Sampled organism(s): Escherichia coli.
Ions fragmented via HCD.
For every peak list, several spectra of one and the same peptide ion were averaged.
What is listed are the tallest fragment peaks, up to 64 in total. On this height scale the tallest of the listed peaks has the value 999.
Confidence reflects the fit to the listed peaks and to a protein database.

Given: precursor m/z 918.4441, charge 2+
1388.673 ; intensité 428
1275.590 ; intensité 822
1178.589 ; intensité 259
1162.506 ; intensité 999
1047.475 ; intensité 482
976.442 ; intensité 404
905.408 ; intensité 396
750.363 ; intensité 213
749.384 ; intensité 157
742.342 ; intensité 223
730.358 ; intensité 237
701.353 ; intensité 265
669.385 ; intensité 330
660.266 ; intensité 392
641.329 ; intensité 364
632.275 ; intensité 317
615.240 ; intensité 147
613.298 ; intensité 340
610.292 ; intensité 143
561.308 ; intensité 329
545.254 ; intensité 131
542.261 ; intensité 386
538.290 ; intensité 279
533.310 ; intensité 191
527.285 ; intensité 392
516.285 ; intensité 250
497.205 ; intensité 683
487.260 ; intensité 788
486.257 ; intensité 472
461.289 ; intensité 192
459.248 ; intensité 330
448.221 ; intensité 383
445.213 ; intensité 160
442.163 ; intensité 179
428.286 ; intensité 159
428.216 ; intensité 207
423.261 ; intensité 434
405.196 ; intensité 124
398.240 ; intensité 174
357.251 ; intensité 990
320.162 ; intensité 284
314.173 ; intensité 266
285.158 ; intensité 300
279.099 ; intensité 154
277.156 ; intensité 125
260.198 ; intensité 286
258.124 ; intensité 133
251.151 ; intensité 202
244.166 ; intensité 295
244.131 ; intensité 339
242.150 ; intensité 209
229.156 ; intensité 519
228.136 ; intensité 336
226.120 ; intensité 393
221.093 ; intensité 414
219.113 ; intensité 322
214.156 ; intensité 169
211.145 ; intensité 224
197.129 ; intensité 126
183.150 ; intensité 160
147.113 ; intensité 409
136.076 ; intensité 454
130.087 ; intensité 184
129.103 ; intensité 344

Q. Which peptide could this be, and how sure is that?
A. YGVQLIDAAYEAHEEK
Conf.: 0.99

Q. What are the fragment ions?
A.
y10	1162.51
y11	1275.59
y9	1047.48
Y immonium	136.08
y12	1388.67
b2	221.09
y1	147.11
y8	976.44
y7	905.41
y4	542.26
b4	448.22
y1-H2O	129.10
y5	613.30
b5	561.31
int GVQ	285.16
b3	320.16
y6	742.34
y13-NH3^2+	750.36
a5	533.31
y1-NH3	130.09
int GVQL	398.24
y3	405.20

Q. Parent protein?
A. 23S rRNA 5-hydroxycytidine C2501 synthase (rlhA, P76104), residues 546 to 561.

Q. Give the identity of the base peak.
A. Ion: y10. m/z: 1162.506. Corresponds to the last 10 residues (DAAYEAHEEK), charge 1+.